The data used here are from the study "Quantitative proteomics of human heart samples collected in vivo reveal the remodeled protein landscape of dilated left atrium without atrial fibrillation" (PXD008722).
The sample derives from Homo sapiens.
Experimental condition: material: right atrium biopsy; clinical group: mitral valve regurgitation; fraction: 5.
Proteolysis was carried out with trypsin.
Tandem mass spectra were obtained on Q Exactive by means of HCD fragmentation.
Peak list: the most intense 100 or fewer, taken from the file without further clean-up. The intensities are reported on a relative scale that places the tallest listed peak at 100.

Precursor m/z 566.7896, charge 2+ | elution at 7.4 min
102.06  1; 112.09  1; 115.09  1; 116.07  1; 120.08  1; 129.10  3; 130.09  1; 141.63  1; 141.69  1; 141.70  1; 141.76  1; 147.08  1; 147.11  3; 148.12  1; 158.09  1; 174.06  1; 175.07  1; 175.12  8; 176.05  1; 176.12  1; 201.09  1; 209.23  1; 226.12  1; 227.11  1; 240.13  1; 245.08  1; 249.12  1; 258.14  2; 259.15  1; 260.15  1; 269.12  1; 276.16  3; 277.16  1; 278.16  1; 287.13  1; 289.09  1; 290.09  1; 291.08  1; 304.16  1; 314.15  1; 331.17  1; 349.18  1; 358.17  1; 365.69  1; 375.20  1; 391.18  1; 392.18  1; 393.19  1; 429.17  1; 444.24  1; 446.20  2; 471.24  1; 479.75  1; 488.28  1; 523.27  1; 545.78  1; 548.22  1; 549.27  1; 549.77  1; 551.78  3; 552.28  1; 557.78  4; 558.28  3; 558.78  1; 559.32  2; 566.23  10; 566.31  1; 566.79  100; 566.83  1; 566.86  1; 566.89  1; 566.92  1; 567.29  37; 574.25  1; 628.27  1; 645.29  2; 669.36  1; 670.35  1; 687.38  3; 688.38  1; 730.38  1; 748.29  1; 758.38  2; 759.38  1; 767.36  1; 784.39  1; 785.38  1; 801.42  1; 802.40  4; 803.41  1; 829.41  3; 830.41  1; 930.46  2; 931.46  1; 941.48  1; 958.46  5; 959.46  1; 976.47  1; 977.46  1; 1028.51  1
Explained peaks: 175.12 y1 | 304.16 y2 | 375.20 y3 | 488.28 y4 | 559.32 y5 | 687.38 y6 | 802.40 y7 | 479.75 y8²⁺ | 523.27 y9²⁺ | 175.07 b2 | 331.17 b3 | 446.20 b4 | 574.25 b5 | 645.29 b6 | 758.38 b7 | 829.41 b8 | 958.46 b9 | 158.09 y1-NH3 | 287.13 y2-NH3 | 358.17 y3-NH3 | 669.36 y6-H2O | 670.35 y6-NH3 | 784.39 y7-H2O | 785.38 y7-NH3 | 941.48 y8-NH3 | 471.24 y8-NH3²⁺ | 1028.51 y9-NH3 | 314.15 b3-NH3 | 429.17 b4-NH3 | 628.27 b6-NH3 | 147.08 a2 | 730.38 a7 | 801.42 a8 | 930.46 a9 | 557.78 parent-H2O²⁺ | 566.79 parent²⁺ | 201.09 internal-AE | 102.06 immonium E | 112.09 immonium R-NH3 | 176.12 y1 13C | 688.38 y6 13C | 759.38 b7 13C | 803.41 y7 13C | 830.41 b8 13C | 931.46 a9 13C | 959.46 b9 13C
ID: SSRDQALAER
P(correct): 99%
Mods: none | Calculated monoisotopic mass: 1131.5632 Da | Mass error: +1.2 ppm | Backbone bonds with an ion: 9 of 9 | Protein: Methylmalonyl-CoA mutase, mitochondrial (MMUT, P22033) | Residues: 523-532 | Organism: Homo sapiens | Measured neutral mass: 1131.565 Da | Residues whose order the peaks leave open: none